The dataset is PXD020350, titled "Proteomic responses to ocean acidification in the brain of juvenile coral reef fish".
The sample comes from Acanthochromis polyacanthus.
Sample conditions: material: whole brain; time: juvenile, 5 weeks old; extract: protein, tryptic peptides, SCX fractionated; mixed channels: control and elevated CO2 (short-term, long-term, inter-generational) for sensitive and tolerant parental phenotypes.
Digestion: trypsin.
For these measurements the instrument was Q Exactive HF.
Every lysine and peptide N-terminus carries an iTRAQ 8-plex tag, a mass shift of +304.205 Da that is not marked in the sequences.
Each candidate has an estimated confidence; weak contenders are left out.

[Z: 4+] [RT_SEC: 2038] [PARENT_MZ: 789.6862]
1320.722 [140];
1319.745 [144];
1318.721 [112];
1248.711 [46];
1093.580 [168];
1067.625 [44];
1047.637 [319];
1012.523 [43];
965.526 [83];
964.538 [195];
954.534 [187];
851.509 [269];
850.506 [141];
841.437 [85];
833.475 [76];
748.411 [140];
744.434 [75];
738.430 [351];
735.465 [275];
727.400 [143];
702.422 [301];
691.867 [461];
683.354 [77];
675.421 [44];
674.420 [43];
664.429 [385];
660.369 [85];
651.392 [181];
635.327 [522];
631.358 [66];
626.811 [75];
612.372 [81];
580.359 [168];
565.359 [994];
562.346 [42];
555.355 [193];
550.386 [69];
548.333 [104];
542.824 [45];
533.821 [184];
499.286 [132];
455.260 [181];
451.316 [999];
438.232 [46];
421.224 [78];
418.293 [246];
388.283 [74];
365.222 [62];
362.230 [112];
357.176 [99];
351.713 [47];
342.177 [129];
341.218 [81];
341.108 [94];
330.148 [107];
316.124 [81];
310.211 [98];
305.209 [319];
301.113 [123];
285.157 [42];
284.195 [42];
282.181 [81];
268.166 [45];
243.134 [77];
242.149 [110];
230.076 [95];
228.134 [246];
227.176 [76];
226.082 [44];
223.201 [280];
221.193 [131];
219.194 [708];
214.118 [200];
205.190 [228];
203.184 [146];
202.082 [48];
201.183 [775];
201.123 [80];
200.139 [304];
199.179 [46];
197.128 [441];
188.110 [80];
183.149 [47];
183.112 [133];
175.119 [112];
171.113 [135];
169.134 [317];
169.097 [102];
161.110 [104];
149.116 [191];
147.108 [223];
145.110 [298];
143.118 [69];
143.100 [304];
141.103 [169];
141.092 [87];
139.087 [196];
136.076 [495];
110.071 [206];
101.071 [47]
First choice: GHLDNISNNLLIGAVNIENDAVNK
Confidence: very strong, 99%
Close rivals: n/a
Mods: only the fixed ones
Formula: C122[13C]14H227N39[15N]2O44
Monoisotopic mass: 3154.7196 Da
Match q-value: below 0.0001
Species: Acanthochromis polyacanthus
Order not shown by the fragments: S7-N9, I12-G13, A14-V15, N16-I17
Interpreted peaks:
ion	m/z
imm H	110.071
int GAV	228.134
int IGA	242.149
int LIG	284.195
int AVN	285.157
int NDA	301.113
tag ion	305.209
int SNN	316.124
int NLL	341.218
int NNL	342.177
int NIE	357.176
b(1)	362.230
b(5)^2+	421.224
y(1)	451.316
int NNLL	455.260
b(2)	499.286
y(2)-NH3	548.333
y(2)	565.359
b(3)	612.372
b(9)-NH3^2+	626.811
b(9)^2+	635.327
y(3)	664.429
b(10)-NH3^2+	683.354
b(10)^2+	691.867
b(4)	727.400
y(4)	735.465
b(11)^2+	748.411
b(13)^2+	833.475
b(5)	841.437
y(5)	850.506
b(6)	954.534
y(6)	964.538
y(7)	1093.580
y(9)	1320.722
Likely also present: IHFPLATYAPVISAEK/3 at m/z 789.13, with b(2) 555.355, y(2) 580.359, y(3) 651.392, b(3) 702.422, y(4) 738.430, y(5) 851.509, y(7) 1047.637